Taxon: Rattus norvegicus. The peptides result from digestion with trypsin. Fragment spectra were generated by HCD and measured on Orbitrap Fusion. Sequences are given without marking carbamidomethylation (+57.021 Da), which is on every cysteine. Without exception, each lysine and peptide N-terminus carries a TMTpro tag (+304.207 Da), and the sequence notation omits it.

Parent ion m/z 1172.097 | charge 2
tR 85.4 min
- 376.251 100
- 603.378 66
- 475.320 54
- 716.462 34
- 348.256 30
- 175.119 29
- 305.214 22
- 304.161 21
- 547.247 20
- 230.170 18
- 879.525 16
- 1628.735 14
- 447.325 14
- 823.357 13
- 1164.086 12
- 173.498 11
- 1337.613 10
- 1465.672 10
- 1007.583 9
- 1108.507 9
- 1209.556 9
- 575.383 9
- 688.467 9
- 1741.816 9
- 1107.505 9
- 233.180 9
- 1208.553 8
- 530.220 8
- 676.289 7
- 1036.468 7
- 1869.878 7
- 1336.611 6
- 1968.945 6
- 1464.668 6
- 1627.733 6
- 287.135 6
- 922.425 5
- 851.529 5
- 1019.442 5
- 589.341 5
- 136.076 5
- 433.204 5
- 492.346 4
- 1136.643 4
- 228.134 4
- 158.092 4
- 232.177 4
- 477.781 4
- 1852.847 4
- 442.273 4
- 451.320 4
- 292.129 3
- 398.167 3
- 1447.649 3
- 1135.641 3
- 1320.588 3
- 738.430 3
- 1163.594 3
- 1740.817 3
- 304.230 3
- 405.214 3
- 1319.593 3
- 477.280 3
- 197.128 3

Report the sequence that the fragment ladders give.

For the precursor at m/z 1172.097 in charge state 2+, the neutral mass is 2342.179 Da.

y ladder (C-terminus first), start = water + proton (19.018):
y1 175.119: +156.101 = R
y2 304.161: +129.042 = E
y3 433.204: +129.043 = E
y4 547.247: +114.043 = N
y5 676.289: +129.042 = E
y6 823.357: +147.068 = F
y7 922.425: +99.068 = V
y8 1036.468: +114.043 = N
y9 1107.505: +71.037 = A
y10 1208.553: +101.048 = T
y11 1336.611: +128.058 = Q
y12 1464.668: +128.057 = Q
y13 1627.733: +163.065 = Y
y14 1740.817: +113.084 = L/I
The last y ion falls 602.37 short of MH+, which corresponds to a gap of unknown composition

Here is the b series, read from the N-terminus and starting from a proton (1.007):
b1 376.251: +375.244 = A with the terminal +304.21
b2 475.320: +99.069 = V
b3 603.378: +128.058 = Q
b4 716.462: +113.084 = L/I
b5 879.525: +163.063 = Y
b6 1007.583: +128.058 = Q
b7 1135.641: +128.058 = Q

We match the spectrum to AVQLYQQTANVFENEER, calculated mass 2342.183 Da. The mass differences alone cannot distinguish L from I.

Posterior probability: 0.99
Peaks accounted for:
376.251	b1
603.378	b3
475.320	b2
716.462	b4
348.256	a1
175.119	y1
305.214	whole tag
304.161	y2
547.247	y4
879.525	b5
447.325	a2
823.357	y6
1337.613	y11+i
1465.672	y12+i
1007.583	b6
1108.507	y9+i
1209.556	y10+i
575.383	a3
688.467	a4
1107.505	y9
1208.553	y10
530.220	y4-NH3
676.289	y5
1036.468	y8
1336.611	y11
1464.668	y12
1627.733	y13
287.135	y2-NH3
922.425	y7
851.529	a5
1019.442	y8-NH3
136.076	imm. Y
433.204	y3
1136.643	b7+i
228.134	internal VQ
158.092	y1-NH3
292.129	internal YQ
1447.649	y12-NH3
1135.641	b7
1320.588	y11-NH3+i
1163.594	prec-NH3^2
1740.817	y14
405.214	internal QLY
1319.593	y11-NH3